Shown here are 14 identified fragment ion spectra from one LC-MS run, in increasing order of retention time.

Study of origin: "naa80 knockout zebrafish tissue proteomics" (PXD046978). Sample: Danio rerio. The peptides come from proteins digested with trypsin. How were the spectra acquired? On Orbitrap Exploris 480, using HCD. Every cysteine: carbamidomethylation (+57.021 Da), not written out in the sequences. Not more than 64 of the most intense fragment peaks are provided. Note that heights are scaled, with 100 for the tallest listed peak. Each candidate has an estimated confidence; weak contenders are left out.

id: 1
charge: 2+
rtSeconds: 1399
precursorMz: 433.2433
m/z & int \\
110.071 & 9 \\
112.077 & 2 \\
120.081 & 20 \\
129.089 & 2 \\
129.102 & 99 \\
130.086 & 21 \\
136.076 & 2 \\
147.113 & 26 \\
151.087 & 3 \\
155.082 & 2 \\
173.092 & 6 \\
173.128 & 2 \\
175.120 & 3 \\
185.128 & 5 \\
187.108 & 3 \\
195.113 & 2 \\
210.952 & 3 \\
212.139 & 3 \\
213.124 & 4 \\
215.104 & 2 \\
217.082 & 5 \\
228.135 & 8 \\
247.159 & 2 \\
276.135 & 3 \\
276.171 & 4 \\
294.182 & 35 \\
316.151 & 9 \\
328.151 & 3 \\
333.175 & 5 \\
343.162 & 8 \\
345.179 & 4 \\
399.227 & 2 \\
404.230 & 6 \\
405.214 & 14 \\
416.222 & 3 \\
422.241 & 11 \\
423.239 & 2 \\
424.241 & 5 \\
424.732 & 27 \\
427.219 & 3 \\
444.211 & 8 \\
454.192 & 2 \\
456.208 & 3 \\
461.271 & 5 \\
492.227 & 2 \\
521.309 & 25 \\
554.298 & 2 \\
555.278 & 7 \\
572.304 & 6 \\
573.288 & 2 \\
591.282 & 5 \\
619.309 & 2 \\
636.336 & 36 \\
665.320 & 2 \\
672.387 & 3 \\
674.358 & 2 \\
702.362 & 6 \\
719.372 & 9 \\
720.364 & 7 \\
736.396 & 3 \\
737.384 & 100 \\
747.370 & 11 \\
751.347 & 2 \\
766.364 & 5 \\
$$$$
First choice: KTDVQFK
Match probability: 99%
Neutral mass: 864.472 Da
Fragment ions: 737.384 [y6] | 129.102 [y1-H2O] | 636.336 [y5] | 294.182 [y2] | 424.732 [precursor-NH3 2+] | 147.113 [y1] | 521.309 [y4] | 130.086 [y1-NH3] | 120.081 [imm F] | 405.214 [y3-NH3] | 422.241 [y3] | 719.372 [b6] | 316.151 [internal-TDV] | 444.211 [internal-TDVQ] | 228.135 [internal-VQ] | 343.162 [internal-DVQ] | 555.278 [b5-NH3] | 720.364 [y6-NH3] | 404.230 [y3-H2O] | 572.304 [b5] | 217.082 [internal-TD] | 424.241 [precursor-H2O 2+] | 345.179 [b3] | 276.171 [y2-H2O] | 213.124 [b2-NH3] | 212.139 [b2-H2O] | 328.151 [b3-NH3] | 276.135 [internal-QF] | 427.219 [b4-NH3] | 187.108 [internal-DV-CO] | 215.104 [internal-DV] | 554.298 [b5-H2O] | 619.309 [y5-NH3]

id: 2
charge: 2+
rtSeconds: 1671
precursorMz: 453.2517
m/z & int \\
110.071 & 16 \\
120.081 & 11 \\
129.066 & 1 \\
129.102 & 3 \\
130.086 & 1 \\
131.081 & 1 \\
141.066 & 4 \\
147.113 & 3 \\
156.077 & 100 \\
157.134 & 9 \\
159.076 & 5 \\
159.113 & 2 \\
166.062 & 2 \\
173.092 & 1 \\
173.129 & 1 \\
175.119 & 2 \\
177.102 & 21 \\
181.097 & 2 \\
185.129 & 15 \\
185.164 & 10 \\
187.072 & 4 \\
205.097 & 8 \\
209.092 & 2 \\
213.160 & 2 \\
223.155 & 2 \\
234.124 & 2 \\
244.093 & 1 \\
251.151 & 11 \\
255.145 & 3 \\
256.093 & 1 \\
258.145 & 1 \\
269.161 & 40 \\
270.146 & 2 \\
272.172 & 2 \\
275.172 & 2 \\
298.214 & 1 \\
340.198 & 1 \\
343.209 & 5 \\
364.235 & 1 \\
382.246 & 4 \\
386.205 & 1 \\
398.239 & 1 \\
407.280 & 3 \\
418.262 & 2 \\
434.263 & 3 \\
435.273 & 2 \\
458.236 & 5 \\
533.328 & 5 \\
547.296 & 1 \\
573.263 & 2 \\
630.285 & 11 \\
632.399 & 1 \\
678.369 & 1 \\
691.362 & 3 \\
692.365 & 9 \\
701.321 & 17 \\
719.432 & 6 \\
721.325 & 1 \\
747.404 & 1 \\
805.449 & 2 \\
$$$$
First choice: GESVVSTVK
Match probability: 90%
Neutral mass: 904.489 Da
Fragment ions: 719.432 [y7] | 159.076 [a2] | 533.328 [y5] | 187.072 [b2] | 147.113 [y1] | 129.102 [y1-H2O] | 434.263 [y4] | 256.093 [b3-H2O] | 130.086 [y1-NH3] | 632.399 [y6]

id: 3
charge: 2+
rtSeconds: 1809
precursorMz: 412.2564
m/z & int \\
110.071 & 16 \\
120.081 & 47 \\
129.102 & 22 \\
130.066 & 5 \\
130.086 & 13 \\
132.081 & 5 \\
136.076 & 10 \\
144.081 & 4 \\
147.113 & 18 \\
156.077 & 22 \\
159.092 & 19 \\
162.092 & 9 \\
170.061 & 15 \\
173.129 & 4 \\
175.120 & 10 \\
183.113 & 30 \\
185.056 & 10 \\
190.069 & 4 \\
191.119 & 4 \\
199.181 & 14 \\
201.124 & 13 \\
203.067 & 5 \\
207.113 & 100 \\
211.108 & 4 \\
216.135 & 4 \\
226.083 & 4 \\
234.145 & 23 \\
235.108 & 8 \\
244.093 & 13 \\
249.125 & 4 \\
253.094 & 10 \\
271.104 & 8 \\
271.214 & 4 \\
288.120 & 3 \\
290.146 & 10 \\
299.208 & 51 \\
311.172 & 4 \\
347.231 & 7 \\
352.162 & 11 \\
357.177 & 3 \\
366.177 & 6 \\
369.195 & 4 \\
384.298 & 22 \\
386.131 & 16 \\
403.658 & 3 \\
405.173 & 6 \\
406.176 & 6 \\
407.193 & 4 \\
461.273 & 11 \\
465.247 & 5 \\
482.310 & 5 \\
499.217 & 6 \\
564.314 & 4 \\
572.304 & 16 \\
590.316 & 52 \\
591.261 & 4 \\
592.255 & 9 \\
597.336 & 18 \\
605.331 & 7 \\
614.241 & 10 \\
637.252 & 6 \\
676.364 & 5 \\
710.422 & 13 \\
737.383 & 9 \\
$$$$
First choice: LLDHVVK
Match probability: 90%
Neutral mass: 822.498 Da
Fragment ions: 129.102 [y1-H2O] | 147.113 [y1] | 597.336 [y5] | 110.071 [imm H] | 199.181 [a2] | 130.086 [y1-NH3] | 710.422 [y6] | 482.310 [y4]

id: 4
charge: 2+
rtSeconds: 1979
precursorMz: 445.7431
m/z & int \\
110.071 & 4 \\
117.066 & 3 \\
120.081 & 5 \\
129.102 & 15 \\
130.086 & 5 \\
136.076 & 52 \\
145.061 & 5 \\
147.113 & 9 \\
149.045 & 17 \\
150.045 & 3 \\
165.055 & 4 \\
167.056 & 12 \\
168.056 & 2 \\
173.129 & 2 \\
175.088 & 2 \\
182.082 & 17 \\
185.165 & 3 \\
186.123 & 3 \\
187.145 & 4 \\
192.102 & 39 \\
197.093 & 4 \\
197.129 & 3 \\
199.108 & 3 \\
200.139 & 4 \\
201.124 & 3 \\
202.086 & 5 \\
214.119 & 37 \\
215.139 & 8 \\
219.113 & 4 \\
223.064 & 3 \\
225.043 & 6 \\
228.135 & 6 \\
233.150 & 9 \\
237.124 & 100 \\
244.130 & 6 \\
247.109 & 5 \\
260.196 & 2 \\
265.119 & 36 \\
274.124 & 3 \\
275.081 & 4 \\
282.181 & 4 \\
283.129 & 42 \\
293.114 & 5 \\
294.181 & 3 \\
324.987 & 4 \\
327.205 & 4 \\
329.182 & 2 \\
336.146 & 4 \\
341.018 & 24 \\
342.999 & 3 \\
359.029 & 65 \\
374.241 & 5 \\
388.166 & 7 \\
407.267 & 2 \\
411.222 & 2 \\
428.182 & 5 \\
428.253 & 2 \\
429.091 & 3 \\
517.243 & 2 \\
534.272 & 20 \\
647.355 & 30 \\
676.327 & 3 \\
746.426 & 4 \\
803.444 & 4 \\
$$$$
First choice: SGVICNIK
Match probability: 90%
Neutral mass: 889.472 Da
Fragment ions: 647.355 [y5] | 534.272 [y4] | 129.102 [y1-H2O] | 147.113 [y1] | 244.130 [b3] | 130.086 [y1-NH3] | 374.241 [y3] | 145.061 [b2] | 746.426 [y6] | 803.444 [y7] | 117.066 [a2] | 517.243 [b5] | 260.196 [y2]

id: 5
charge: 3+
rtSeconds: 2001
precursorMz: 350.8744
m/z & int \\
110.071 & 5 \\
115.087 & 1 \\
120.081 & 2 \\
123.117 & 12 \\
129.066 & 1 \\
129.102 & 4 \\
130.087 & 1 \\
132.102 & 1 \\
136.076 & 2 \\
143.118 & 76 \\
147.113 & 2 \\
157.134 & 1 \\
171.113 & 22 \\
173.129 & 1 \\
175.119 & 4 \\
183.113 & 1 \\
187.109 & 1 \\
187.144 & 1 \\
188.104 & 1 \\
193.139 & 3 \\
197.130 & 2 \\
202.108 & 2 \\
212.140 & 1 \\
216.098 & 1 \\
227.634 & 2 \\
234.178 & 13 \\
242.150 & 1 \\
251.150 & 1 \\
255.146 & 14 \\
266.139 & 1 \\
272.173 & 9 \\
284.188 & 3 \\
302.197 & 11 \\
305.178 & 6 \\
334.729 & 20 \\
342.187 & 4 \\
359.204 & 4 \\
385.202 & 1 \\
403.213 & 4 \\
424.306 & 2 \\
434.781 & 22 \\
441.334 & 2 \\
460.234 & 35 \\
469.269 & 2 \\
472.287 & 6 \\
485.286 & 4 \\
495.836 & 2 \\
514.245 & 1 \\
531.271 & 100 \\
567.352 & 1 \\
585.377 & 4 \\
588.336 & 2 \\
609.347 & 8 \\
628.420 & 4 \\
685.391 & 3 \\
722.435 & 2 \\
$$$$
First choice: INTIHISPR
Match probability: 90%
Neutral mass: 1049.601 Da
Fragment ions: 255.146 [y2-NH3] | 272.173 [y2] | 609.347 [y5] | 472.287 [y4] | 305.178 [y5 2+] | 110.071 [imm H] | 175.119 [y1] | 359.204 [y3] | 469.269 [y8 2+] | 722.435 [y6]

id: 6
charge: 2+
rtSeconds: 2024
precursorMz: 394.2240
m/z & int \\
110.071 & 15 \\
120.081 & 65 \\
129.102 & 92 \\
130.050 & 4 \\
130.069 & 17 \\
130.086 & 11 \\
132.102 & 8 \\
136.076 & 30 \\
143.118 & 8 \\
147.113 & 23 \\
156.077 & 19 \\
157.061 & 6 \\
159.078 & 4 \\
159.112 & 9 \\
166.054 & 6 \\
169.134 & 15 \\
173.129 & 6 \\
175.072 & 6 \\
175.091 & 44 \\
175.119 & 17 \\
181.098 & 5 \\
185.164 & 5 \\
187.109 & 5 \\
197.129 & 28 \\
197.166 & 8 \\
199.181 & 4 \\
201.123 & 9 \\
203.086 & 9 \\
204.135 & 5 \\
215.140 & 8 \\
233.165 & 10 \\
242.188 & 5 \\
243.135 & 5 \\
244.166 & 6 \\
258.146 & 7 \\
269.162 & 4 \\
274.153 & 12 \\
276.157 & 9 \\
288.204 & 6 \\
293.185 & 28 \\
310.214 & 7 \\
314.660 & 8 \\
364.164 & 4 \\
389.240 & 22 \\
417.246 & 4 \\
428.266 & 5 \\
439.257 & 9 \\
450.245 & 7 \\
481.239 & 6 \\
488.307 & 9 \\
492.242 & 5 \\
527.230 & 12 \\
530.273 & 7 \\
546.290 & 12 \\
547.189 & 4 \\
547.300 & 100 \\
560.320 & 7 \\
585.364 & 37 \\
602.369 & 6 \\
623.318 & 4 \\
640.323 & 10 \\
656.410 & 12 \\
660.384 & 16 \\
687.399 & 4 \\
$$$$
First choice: MAPVLEK
Match probability: 99%
Neutral mass: 786.433 Da
Fragment ions: 129.102 [y1-H2O] | 175.091 [a2] | 585.364 [y5] | 293.185 [y5 2+] | 147.113 [y1] | 389.240 [y3] | 130.086 [y1-NH3] | 203.086 [b2] | 276.157 [y2] | 488.307 [y4] | 439.257 [internal-PVLE] | 258.146 [y2-H2O] | 310.214 [internal-PVL] | 623.318 [b6-H2O]

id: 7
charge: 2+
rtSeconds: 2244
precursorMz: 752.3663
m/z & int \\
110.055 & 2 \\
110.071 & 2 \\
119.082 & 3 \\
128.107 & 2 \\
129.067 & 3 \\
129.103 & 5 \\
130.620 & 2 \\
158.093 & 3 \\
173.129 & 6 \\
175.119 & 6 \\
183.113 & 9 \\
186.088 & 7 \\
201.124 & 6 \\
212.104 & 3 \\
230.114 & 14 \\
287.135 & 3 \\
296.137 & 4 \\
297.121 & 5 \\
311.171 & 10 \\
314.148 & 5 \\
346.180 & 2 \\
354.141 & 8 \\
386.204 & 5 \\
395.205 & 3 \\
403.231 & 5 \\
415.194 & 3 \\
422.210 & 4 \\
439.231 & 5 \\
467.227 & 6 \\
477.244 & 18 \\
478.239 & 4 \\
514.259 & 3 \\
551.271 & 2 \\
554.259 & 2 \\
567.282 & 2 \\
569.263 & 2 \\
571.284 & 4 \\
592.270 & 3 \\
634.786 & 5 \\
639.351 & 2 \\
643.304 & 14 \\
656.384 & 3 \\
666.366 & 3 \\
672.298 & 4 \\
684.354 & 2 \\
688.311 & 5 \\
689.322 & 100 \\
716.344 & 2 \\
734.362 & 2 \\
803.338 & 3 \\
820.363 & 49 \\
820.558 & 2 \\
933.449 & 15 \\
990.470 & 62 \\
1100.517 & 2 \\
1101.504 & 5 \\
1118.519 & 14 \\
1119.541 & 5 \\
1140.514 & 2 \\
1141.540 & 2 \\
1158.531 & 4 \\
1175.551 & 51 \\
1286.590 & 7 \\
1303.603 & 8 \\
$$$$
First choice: VTQGQGLMPDNTSR
Match probability: 99%
Neutral mass: 1502.718 Da
Fragment ions: 689.322 [y6] | 990.470 [y9] | 1175.551 [y11] | 820.363 [y7] | 477.244 [y4] | 933.449 [y8] | 643.304 [y12-H2O 2+] | 1118.519 [y10] | 230.114 [internal-TQ] | 311.171 [b3-H2O] | 183.113 [b2-H2O] | 1303.603 [y12] | 186.088 [internal-QG] | 1286.590 [y12-NH3] | 175.119 [y1] | 201.124 [b2] | 173.129 [a2] | 467.227 [y8 2+] | 314.148 [internal-QGQ] | 1101.504 [y10-NH3] | 386.204 [b4] | 672.298 [y6-NH3] | 1158.531 [y11-NH3] | 571.284 [b6] | 666.366 [b7-H2O] | 212.104 [internal-TQ-H2O] | 592.270 [y5] | 415.194 [internal-TQGQ] | 287.135 [internal-TQG] | 514.259 [b5] | 803.338 [y7-NH3] | 158.093 [y1-NH3] | 1141.540 [b11] | 1100.517 [y10-H2O] | 554.259 [b6-NH3]

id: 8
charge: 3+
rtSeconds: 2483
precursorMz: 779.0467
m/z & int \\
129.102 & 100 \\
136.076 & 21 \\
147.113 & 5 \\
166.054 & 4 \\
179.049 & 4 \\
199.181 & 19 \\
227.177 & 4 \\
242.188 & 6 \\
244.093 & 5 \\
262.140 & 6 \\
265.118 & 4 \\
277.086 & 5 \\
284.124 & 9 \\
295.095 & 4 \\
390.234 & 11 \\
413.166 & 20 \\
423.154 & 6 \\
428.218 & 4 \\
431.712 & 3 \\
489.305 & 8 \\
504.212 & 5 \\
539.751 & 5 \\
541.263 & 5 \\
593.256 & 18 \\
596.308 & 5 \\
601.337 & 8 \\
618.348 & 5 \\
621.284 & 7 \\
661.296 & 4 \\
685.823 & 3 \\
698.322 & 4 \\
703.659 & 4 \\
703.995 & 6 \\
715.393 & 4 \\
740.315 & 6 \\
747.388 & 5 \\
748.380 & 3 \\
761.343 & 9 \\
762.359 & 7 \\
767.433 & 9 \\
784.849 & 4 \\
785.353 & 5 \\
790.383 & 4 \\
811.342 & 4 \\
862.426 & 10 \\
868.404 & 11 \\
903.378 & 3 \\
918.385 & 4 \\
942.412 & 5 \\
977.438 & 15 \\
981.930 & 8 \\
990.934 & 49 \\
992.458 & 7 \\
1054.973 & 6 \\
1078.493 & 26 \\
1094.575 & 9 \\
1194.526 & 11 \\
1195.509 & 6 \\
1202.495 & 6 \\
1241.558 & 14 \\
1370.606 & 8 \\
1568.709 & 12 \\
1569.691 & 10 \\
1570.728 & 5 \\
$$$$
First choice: LLKPGEEPTEYTDDEEVKDK
Match probability: 99%
Neutral mass: 2334.118 Da
Fragment ions: 129.102 [y1-H2O] | 990.934 [y17 2+] | 1078.493 [y9] | 136.076 [imm Y] | 413.166 [internal-PGEE] | 199.181 [a2] | 977.438 [y8] | 1241.558 [y10] | 1568.709 [y13] | 390.234 [y3] | 862.426 [y7] | 767.433 [b7] | 284.124 [internal-PGE] | 1094.575 [b10] | 981.930 [y17-H2O 2+] | 1370.606 [y11] | 489.305 [y4] | 621.284 [y10 2+] | 242.188 [internal-LK] | 262.140 [y2] | 703.995 [y18 3+ 13C] | 1054.973 [y18 2+] | 747.388 [y6] | 1570.728 [b14-H2O] | 785.353 [y13 2+ 13C] | 147.113 [y1] | 539.751 [y9 2+] | 942.412 [y16 2+] | 618.348 [y5] | 784.849 [y13 2+] | 227.177 [b2] | 265.118 [internal-YT] | 703.659 [y18 3+] | 431.712 [y7 2+]

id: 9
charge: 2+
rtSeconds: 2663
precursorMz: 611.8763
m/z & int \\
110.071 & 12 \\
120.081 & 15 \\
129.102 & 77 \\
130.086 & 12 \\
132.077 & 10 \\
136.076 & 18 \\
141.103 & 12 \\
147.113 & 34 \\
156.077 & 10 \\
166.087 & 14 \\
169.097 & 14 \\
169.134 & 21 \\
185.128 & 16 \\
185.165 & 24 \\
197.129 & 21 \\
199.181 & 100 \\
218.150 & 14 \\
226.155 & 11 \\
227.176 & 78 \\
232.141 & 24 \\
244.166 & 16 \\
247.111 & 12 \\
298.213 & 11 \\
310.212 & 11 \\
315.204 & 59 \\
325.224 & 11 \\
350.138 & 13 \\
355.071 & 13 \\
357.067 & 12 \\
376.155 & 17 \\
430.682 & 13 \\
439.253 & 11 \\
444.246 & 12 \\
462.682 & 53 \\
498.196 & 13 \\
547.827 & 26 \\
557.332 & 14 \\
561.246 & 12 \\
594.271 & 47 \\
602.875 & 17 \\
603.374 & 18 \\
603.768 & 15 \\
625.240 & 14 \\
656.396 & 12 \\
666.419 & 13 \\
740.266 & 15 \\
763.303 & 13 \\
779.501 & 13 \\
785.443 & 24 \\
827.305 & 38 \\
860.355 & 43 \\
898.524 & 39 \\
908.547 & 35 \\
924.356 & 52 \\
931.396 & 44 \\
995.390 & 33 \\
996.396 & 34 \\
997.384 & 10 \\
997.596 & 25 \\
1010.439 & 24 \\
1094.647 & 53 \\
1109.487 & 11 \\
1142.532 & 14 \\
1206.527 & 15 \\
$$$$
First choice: KPVIEVIEPAK
Match probability: 99%
Neutral mass: 1221.738 Da
Fragment ions: 129.102 [y1-H2O] | 315.204 [y3] | 1094.647 [y10] | 898.524 [y8] | 908.547 [b8] | 147.113 [y1] | 547.827 [y10 2+] | 997.596 [y9] | 785.443 [y7] | 603.374 [precursor-H2O 2+ 13C] | 602.875 [precursor-H2O 2+] | 557.332 [y5] | 218.150 [y2] | 666.419 [b6] | 779.501 [b7] | 444.246 [y4] | 656.396 [y6] | 130.086 [y1-NH3] | 439.253 [internal-PVIE] | 310.212 [internal-PVI] | 226.155 [b2] | 325.224 [b3]

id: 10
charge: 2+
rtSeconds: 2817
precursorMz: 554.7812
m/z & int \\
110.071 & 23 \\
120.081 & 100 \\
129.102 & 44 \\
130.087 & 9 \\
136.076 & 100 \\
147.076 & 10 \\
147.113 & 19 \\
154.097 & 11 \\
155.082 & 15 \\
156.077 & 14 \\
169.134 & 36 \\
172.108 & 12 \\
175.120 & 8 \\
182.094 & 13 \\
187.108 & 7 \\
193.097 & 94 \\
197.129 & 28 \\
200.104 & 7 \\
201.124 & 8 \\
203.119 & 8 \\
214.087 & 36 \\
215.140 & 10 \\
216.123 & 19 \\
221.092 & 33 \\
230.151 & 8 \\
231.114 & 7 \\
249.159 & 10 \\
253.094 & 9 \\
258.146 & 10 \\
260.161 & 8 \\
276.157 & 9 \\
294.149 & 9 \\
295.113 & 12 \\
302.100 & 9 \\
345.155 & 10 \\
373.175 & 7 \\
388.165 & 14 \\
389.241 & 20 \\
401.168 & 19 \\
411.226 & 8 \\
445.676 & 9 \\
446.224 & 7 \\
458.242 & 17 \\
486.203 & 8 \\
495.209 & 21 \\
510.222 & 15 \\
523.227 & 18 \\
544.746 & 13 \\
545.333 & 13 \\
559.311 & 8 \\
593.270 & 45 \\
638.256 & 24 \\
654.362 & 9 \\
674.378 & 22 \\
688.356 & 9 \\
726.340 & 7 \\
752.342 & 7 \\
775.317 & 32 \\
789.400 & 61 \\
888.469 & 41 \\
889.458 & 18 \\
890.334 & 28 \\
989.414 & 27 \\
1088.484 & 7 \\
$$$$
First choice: GYVDEGVIEK
Match probability: 99%
Neutral mass: 1107.548 Da
Fragment ions: 136.076 [imm Y] | 193.097 [a2] | 789.400 [y7] | 129.102 [y1-H2O] | 888.469 [y8] | 221.092 [b2] | 674.378 [y6] | 389.241 [y3] | 147.113 [y1] | 401.168 [internal-VDEG] | 545.333 [y5] | 258.146 [y2-H2O] | 130.087 [y1-NH3] | 302.100 [internal-DEG] | 276.157 [y2]
Probable co-eluting peptide: QAYLPVVDHDTCSR (3+), giving 175.120 [y1] | 200.104 [b2] | 523.227 [y4] | 638.256 [y5] | 775.317 [y6] | 989.414 [y8] | 1088.484 [y9]

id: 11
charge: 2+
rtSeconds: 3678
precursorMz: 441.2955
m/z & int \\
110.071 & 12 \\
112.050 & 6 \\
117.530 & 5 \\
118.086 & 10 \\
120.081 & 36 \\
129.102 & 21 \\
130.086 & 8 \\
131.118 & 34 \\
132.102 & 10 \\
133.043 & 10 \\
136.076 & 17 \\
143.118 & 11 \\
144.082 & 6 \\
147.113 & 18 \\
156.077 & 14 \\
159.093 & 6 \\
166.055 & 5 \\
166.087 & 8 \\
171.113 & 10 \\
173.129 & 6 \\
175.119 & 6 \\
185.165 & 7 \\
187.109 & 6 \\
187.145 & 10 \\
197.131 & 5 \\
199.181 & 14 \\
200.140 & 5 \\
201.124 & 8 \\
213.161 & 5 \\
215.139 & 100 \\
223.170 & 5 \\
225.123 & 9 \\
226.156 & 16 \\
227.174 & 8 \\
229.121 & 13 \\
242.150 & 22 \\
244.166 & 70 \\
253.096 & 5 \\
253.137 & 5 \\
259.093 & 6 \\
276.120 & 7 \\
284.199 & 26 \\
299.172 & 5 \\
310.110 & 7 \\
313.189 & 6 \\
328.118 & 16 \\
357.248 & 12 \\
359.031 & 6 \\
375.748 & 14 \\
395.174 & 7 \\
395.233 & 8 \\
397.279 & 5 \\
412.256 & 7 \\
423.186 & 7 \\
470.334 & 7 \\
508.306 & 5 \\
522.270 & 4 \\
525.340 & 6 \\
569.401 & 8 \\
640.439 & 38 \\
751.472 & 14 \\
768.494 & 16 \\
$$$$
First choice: QLGILLPK
Match probability: 90%
Other contenders: LQGILLPK (confidence 10%)
The peaks leave doubt about the order of one residue pair.
Neutral mass: 880.576 Da
Fragment ions, taking the likeliest candidate: 244.166 [y2] | 640.439 [y6] | 284.199 [internal-LGI] | 242.150 [b2] | 129.102 [y1-H2O] | 147.113 [y1] | 226.156 [y2-H2O] | 357.248 [y3] | 225.123 [b2-NH3] | 395.233 [b4-NH3] | 130.086 [y1-NH3] | 470.334 [y4] | 412.256 [b4] | 525.340 [b5] | 299.172 [b3] | 397.279 [internal-LGIL]

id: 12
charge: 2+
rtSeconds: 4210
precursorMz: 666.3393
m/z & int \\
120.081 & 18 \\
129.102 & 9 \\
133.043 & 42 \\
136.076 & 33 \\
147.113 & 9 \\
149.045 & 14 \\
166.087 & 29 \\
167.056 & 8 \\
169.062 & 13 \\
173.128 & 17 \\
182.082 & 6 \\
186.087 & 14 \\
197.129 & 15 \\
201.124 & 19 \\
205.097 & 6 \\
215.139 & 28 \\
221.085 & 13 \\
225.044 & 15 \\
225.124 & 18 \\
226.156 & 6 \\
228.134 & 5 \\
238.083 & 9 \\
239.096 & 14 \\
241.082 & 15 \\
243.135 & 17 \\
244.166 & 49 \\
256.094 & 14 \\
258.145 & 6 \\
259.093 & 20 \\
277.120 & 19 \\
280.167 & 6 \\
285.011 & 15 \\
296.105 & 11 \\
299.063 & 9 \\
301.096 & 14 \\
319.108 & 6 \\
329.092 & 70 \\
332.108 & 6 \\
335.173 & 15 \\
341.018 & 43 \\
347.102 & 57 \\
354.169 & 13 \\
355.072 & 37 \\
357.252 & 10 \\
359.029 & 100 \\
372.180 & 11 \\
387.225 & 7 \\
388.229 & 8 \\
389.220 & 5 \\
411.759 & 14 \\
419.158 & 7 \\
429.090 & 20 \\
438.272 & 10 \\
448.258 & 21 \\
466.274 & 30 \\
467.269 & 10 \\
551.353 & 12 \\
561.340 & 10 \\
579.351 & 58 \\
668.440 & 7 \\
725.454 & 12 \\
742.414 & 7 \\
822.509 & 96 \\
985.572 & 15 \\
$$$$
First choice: EGCYPGPTIIPK
Match probability: 99%
Neutral mass: 1330.664 Da
Fragment ions: 822.509 [y8] | 329.092 [b3-H2O] | 579.351 [internal-PGPTII] | 347.102 [b3] | 244.166 [y2] | 133.043 [imm C(cam)] | 136.076 [imm Y] | 985.572 [y9] | 411.759 [y8 2+] | 169.062 [b2-H2O] | 725.454 [y7] | 357.252 [y3] | 147.113 [y1] | 129.102 [y1-H2O] | 668.440 [y6] | 226.156 [y2-H2O] | 319.108 [a3]

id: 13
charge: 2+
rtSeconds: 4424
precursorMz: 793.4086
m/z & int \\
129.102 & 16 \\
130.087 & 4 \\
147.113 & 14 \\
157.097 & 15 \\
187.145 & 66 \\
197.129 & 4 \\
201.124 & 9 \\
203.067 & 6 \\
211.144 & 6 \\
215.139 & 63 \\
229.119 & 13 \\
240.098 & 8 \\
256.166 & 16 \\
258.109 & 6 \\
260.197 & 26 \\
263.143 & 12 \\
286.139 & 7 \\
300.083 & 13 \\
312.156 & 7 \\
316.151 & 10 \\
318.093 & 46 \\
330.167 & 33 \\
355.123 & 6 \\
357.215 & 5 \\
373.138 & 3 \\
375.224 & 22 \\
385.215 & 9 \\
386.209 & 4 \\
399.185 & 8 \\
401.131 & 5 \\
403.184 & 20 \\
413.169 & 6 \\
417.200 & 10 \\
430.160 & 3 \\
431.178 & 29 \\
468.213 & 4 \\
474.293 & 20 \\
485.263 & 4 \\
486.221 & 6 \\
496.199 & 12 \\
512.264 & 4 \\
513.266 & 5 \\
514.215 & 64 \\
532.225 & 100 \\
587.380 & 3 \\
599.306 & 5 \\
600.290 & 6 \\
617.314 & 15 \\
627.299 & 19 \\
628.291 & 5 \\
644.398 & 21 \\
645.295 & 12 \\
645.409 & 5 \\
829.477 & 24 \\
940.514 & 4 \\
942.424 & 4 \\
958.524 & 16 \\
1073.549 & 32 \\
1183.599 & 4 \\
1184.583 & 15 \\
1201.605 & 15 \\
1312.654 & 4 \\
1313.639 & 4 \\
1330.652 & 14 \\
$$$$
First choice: VGVEQDEGQGIVDLK
Match probability: 99%
Neutral mass: 1584.803 Da
Fragment ions: 1073.549 [y10] | 260.197 [y2] | 829.477 [y8] | 375.224 [y3] | 644.398 [y6] | 474.293 [y4] | 256.166 [b3] | 958.524 [y9] | 129.102 [a2] | 157.097 [b2] | 1201.605 [y11] | 1184.583 [y11-NH3] | 147.113 [y1] | 1330.652 [y12] | 286.139 [internal-GVE] | 355.123 [internal-EQD-H2O] | 357.215 [y3-H2O] | 513.266 [b5] | 628.291 [b6] | 942.424 [b9] | 130.087 [y1-NH3] | 940.514 [y9-H2O] | 1183.599 [y11-H2O] | 587.380 [y5] | 430.160 [internal-QDEG] | 373.138 [internal-EQD]

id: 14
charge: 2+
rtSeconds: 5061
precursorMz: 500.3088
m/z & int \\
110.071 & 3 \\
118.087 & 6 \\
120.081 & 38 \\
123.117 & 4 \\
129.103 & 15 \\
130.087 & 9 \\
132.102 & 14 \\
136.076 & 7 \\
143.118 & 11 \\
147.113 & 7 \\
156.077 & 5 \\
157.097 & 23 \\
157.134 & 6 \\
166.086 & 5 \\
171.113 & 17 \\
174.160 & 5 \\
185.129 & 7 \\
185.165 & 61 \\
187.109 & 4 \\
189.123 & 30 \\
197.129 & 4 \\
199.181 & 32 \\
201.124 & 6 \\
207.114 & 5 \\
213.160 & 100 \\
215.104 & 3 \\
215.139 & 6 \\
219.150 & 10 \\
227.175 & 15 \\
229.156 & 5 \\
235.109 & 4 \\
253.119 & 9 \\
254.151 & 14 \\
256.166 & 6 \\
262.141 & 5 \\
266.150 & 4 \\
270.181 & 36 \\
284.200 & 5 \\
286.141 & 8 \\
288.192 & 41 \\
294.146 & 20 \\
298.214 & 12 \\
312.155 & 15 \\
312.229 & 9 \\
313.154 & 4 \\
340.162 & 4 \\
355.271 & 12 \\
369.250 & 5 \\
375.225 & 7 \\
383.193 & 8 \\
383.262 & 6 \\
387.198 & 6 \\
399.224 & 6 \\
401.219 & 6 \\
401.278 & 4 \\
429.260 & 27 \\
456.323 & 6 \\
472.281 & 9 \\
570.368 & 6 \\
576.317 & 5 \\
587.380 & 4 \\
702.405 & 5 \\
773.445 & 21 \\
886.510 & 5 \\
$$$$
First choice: LIADVIIDK
Match probability: 99%
Neutral mass: 998.603 Da
Fragment ions: 199.181 [a2] | 773.445 [y7] | 129.103 [y1-H2O] | 227.175 [b2] | 298.214 [b3] | 130.087 [y1-NH3] | 375.225 [y3] | 147.113 [y1] | 702.405 [y6] | 262.141 [y2] | 587.380 [y5]